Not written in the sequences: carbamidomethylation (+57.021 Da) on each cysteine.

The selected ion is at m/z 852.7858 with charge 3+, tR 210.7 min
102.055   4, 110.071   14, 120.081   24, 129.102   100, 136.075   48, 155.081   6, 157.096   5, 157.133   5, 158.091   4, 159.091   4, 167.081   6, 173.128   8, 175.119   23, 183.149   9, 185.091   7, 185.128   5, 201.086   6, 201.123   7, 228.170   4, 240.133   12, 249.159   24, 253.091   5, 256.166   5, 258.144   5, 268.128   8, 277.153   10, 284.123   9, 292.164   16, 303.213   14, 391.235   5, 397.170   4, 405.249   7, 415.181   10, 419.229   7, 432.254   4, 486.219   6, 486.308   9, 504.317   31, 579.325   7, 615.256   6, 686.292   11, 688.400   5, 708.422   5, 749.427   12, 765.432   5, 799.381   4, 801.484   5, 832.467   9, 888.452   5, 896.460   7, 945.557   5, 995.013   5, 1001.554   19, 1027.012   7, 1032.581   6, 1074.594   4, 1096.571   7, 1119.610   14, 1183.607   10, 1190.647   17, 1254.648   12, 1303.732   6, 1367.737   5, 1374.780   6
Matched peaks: 175.119 (y1), 303.213 (y2), 432.254 (y3), 579.325 (y4), 749.427 (y6), 896.460 (y7), 1096.571 (y9), 1183.607 (y10), 1254.648 (y11), 1367.737 (y12), 1027.012 (y19++), 277.153 (b2), 405.249 (b3), 504.317 (b4), 688.400 (b6), 158.091 (y1-NH3), 832.467 (y7-CH4SO), 1032.581 (y9-CH4SO), 1119.610 (y10-CH4SO), 1190.647 (y11-CH4SO), 1303.732 (y12-CH4SO), 995.013 (y19-CH4SO++), 486.308 (b4-H2O), 249.159 (a2), 256.166 (internal ALA), 391.235 (internal YKV), 415.181 (internal PSTE), 486.219 (internal PSTEA), 615.256 (internal PSTEAE), 102.055 (immonium E), 120.081 (immonium F), 136.075 (immonium Y)
Candidate: IYKVPSTEAEALASSLM[Oxidation]GLFEKR
Reliability: very strong
Modifications: oxidation on M17
Formula: C114H186N28O36S
Calculated monoisotopic mass: 2555.3305 Da
Bonds covered: 14 of 22
Protein: Rab GDP dissociation inhibitor beta (GDI2, P50395)
Protein's organism: Homo sapiens
Measured neutral mass: 2555.336 Da
Stretches of unproven order: I1-Y2, P5-S6, T7-A11, S15-L16, G18-L19

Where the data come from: The origin of the sample is Homo sapiens. Recorded for this sample: strain: HUVEC (primary human umbilical vein endothelial cells); material: endothelial cells; treatment: interleukin 1-beta; extract: cytoplasmic fraction; method: Q Exactive, data-dependent acquisition, label-free. The proteins were cleaved with trypsin. The fragmentation method was HCD.